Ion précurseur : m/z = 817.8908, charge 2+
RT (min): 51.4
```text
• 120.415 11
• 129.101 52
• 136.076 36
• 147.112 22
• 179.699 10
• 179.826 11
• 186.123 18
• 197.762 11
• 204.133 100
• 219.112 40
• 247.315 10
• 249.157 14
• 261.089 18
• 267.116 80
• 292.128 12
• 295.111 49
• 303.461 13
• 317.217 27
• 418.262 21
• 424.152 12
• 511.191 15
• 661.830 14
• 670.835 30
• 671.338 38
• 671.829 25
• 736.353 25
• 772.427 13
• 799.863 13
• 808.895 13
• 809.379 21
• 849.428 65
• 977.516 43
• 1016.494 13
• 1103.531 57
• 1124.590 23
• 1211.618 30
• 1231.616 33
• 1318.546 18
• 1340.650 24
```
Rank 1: YMESFKSNTETIGK
Conf.: 99%
Modifications: none
Chemical formula: C71H111N17O25S
Calculated mass: 1633.7658 Da
Error: +0.8 ppm
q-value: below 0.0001
Source protein: Iron-siderophore ABC transporter (Binding lipoprotein) (BATR1942_20615, A0ABM5M4E2)
Organism: Bacillus atrophaeus
Observed mass: 1633.767 Da
Fragment matches: 204.133 = y2, 267.116 = a2, 849.428 = y8, 129.101 = y1-18, 295.111 = b2, 977.516 = y9, 671.338 = y12^2+ isotope, 136.076 = immonium Y, 670.835 = y12^2+, 1211.618 = y11, 317.217 = y3, 736.353 = y13^2+, 1340.650 = y12, 1124.590 = y10, 147.112 = y1, 418.262 = y4, 809.379 = prec-17^2+, 1318.546 = b11, 261.089 = int. ME, 186.123 = y2-18, 511.191 = b4, 661.830 = y12-18^2+, 808.895 = prec-18^2+, 424.152 = b3
Likely also present: LYQKSEDIQNELR (2+, m/z 818.43): 772.427 = y6, 1016.494 = y8, 1103.531 = y9, 1231.616 = y10

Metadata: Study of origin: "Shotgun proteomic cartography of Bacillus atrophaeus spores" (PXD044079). Taxon: Bacillus atrophaeus ATCC 9372. Sample conditions: strain: ATCC 9372; material: spores; extract: SDS-PAGE single band, trypsin digest. Digestion: trypsin. These spectra were measured on Q Exactive HF.